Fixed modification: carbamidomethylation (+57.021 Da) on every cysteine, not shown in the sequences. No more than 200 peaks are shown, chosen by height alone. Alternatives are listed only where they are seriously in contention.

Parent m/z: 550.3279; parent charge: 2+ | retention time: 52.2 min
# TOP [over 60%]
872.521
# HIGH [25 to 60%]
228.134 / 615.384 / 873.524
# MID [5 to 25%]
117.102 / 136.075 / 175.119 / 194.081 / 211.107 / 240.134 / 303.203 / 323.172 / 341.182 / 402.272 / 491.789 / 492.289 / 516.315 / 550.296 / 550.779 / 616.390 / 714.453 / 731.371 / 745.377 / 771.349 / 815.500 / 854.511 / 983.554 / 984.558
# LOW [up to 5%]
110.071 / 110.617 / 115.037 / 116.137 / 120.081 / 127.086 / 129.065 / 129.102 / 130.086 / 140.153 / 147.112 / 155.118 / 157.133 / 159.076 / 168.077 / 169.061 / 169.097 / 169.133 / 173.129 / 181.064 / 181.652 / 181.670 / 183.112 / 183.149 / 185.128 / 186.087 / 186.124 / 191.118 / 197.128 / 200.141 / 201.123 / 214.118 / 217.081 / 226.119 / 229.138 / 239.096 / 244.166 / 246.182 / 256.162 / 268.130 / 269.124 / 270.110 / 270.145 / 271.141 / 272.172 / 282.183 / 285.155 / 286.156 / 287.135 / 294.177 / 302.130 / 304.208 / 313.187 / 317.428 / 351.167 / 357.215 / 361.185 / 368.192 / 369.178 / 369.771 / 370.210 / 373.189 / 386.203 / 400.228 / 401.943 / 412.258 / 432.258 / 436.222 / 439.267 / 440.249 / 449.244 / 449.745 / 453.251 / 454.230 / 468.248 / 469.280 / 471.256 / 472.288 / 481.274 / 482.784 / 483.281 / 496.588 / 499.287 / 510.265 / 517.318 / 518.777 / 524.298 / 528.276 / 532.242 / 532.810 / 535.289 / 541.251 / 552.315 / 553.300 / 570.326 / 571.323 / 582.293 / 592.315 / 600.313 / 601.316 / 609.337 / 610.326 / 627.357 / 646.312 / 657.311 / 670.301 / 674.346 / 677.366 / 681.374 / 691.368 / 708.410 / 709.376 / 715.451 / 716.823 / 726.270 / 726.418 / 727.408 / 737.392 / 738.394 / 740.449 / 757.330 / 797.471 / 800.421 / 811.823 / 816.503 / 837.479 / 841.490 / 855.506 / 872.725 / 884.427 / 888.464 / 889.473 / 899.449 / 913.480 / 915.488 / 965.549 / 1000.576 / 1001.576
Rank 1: VQGTVVNVGVK (near certain)
PTMs: none; Calculated monoisotopic mass: 1098.6397 Da; Error: +1.4 ppm; Bond coverage: 10 of 10; Observed mass: 1098.641 Da; Order not fixed by the main ion series: none
Assignments:
mz,ion
129.102,y1-H2O
130.086,y1-NH3
147.112,y1
159.076,int. GT
173.129,int. TV-CO
183.112,int. TV-H2O
186.087,int. QG
186.124,int. VN-CO
200.141,a2
201.123,int. TV
211.107,b2-NH3
214.118,int. VN
228.134,b2
229.138,b2 isotope
246.182,y2
268.130,b3-NH3
269.124,int. QGT-H2O
271.141,int. NVG
285.155,b3
286.156,b3 isotope
287.135,int. QGT
303.203,y3
304.208,y3 isotope
313.187,int. VVN
357.215,int. GTVV
368.192,b4-H2O
369.178,b4-NH3
370.210,int. VNVG
386.203,b4
402.272,y4
412.258,int. VVNV
468.248,b5-NH3
491.789,y10-H2O²⁺
492.289,y10-H2O²⁺ isotope
499.287,y5-NH3
516.315,y5
517.318,y5 isotope
615.384,y6
616.390,y6 isotope
714.453,y7
715.451,y7 isotope
815.500,y8
816.503,y8 isotope
854.511,y9-H2O
855.506,y9-H2O isotope
872.521,y9
873.524,y9 isotope
983.554,y10-NH3
984.558,y10-NH3 isotope
1000.576,y10
1001.576,y10 isotope

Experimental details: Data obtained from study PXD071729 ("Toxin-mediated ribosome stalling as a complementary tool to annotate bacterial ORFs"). The specimen is from Mycobacterium tuberculosis H37Rv. Proteins were digested with trypsin. The instrument used was Orbitrap Eclipse.